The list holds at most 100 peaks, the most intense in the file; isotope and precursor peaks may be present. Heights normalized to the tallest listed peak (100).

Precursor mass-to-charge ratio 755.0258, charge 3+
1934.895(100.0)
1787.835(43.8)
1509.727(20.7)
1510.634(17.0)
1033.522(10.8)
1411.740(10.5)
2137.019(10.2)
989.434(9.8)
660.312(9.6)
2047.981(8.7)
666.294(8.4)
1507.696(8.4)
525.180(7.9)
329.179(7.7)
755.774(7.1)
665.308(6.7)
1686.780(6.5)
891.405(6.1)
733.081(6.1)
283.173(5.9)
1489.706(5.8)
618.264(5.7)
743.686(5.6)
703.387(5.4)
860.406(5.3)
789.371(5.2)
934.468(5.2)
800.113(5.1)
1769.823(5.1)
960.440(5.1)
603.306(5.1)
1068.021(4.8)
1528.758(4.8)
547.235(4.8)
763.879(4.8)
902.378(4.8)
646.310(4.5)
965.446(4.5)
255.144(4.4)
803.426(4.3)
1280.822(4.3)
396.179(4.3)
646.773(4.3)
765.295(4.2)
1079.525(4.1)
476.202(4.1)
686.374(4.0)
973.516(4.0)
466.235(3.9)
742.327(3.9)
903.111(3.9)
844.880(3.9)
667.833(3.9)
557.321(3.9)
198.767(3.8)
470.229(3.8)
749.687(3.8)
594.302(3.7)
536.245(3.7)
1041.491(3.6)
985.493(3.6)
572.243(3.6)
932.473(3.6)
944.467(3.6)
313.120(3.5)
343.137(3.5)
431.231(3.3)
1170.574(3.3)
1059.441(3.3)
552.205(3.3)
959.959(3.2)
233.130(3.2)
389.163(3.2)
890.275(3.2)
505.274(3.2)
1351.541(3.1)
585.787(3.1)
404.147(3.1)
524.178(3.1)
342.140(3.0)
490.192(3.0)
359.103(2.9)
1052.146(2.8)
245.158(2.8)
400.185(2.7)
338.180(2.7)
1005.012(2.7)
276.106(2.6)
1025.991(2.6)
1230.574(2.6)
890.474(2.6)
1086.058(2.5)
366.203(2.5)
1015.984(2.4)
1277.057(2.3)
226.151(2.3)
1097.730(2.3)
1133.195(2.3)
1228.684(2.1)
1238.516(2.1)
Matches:
1) GASLFTC(+57.02)DLQHTETGEEVLR	confident, 99%
Molecular formula: C95H151N27O35S; Monoisotopic mass: 2262.0587 Da; Error: -1.4 ppm; Matched intensity: 41%; Backbone bonds with an ion: 12 of 19; Protein's organism: Homo sapiens; Neutral mass: 2262.056 Da; Order not fixed by the main ion series: G1-A2, T14-R20
Fragment ions:
329.179: b4+
585.787: y10++
763.879: y13++
803.426: y7+
932.473: y8+
965.446: b9+
1015.984: y17-NH3++
1033.522: y9+
1068.021: y18++
1170.574: y10+
1230.574: b11+
1411.740: y12+
1509.727: y13-NH3+
1686.780: y14+
1769.823: y15-H2O+
1787.835: y15+
1934.895: y16+
2047.981: y17+

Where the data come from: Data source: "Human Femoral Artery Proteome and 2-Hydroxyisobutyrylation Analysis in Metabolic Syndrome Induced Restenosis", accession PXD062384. Sample: Homo sapiens. Digestion enzyme: trypsin. Instrument | timsTOF Pro. Peaks come from MaxQuant's processed lists, in which most multiply charged fragments are given as 1+.